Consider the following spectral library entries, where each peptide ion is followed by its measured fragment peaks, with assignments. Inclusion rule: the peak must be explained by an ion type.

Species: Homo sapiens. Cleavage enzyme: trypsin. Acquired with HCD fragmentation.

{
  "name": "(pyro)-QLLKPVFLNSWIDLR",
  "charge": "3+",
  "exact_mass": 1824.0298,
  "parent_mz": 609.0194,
  "peaks": [[120.081, 215, "Imm-F"], [159.092, 313, "Imm-W"], [175.119, 117, "y1"], [197.129, 88, "a2"], [228.135, 57, "internal LN"], [242.186, 75, "internal LK"], [246.124, 56, "internal SW-CO"], [274.119, 70, "internal SW"], [288.203, 1000, "y2"], [343.188, 76, "y5-NH3^2"], [344.197, 146, "internal PVF"], [403.231, 313, "y3"], [457.281, 53, "internal PVFL"], [472.292, 114, "internal KPVF"], [516.315, 609, "y4"], [562.329, 48, "b10^2"], [571.325, 53, "internal PVFLN"], [662.425, 287, "b6"], [702.394, 383, "y5"], [789.426, 361, "y6"], [809.493, 479, "b7"], [885.458, 97, "y7-H2O"], [886.447, 172, "y7-NH3"], [903.470, 340, "y7"], [922.577, 141, "b8"], [999.529, 50, "y8-NH3"], [1036.619, 66, "b9"], [1105.649, 46, "b10-H2O"], [1123.656, 46, "b10"]]
}
Probability correct: 99%